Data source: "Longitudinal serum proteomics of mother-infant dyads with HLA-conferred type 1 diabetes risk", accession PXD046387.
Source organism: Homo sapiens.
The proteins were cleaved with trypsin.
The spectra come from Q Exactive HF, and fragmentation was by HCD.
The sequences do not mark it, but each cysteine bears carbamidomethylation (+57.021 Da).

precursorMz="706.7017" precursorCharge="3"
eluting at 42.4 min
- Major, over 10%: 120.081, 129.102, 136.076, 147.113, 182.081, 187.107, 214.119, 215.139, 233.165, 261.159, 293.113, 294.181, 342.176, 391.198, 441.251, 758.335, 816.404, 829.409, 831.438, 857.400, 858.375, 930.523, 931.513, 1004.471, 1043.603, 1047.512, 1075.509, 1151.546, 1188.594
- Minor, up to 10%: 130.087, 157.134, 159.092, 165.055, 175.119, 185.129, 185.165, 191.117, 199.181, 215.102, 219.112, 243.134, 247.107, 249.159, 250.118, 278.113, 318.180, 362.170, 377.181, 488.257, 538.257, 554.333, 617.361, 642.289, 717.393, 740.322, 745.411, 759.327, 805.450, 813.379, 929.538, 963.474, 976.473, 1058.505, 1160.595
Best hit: ELDRDT(+27.99)VFALVNYIFFK (leaning) or (+27.99)-ELDRDTVFALVNYIFFK (doubtful)
The site of the modification is ambiguous.
Protein match: Alpha-1-antitrypsin (SERPINA1, P01009)
Organism: Homo sapiens
Labelled peaks for the leading candidate: 120.081 is immonium F, 129.102 is y1-H2O, 130.087 is y1-NH3, 136.076 is immonium Y, 147.113 is y1, 157.134 is int. AL-CO, 185.129 is int. AL, 191.117 is int. FA-CO, 214.119 is int. VN, 215.139 is a2, 219.112 is int. FA, 233.165 is int. IF-CO, 243.134 is b2, 250.118 is int. NY-CO, 261.159 is int. IF, 278.113 is int. NY, 294.181 is y2, 318.180 is int. VFA, 377.181 is int. VNY, 391.198 is int. NYI, 441.251 is y3, 538.257 is b9++, 554.333 is y4, 717.393 is y5, 740.322 is b6-H2O, 745.411 is y12++, 758.335 is b6, 829.409 is a7, 831.438 is y6, 857.400 is b7, 976.473 is a8, 1004.471 is b8, 1043.603 is y8, 1047.512 is a9, 1075.509 is b9, 1160.595 is a10, 1188.594 is b10